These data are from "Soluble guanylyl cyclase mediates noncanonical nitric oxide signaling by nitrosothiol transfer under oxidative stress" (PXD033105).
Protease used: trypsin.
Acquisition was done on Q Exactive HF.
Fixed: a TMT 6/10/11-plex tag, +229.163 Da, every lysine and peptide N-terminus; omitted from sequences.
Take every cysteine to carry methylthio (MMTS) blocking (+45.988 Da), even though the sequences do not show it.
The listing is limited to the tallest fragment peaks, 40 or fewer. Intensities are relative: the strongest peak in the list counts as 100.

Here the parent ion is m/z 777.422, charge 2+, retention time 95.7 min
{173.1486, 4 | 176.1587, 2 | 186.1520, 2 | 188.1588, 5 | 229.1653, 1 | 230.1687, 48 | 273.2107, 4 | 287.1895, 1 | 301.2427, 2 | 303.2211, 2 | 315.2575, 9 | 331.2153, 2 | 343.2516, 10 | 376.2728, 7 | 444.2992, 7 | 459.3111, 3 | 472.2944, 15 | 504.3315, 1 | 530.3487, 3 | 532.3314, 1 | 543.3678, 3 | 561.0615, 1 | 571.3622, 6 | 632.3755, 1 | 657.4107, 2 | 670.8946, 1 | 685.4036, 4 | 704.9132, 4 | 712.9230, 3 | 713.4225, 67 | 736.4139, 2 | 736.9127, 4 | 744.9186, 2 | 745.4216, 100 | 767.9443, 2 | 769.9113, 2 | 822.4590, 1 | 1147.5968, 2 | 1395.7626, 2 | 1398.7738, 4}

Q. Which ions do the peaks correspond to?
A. y1 (376.2728), b1 (343.2516), b2 (472.2944), b3 (571.3622), b4 (685.4036), y2-CH4SO (459.3111), y3-CH4SO (530.3487), y8-CH4SO (1147.5968), a1 (315.2575), a2 (444.2992), a3 (543.3678), a4 (657.4107), prec-CH4SO²⁺ (745.4216), whole tag (230.1687)

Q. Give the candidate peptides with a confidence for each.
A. LEVNM[Oxidation]QAM[Oxidation]K
ID confidence: 99%

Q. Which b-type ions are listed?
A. b1, b2, b3 and b4.

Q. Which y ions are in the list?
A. y1.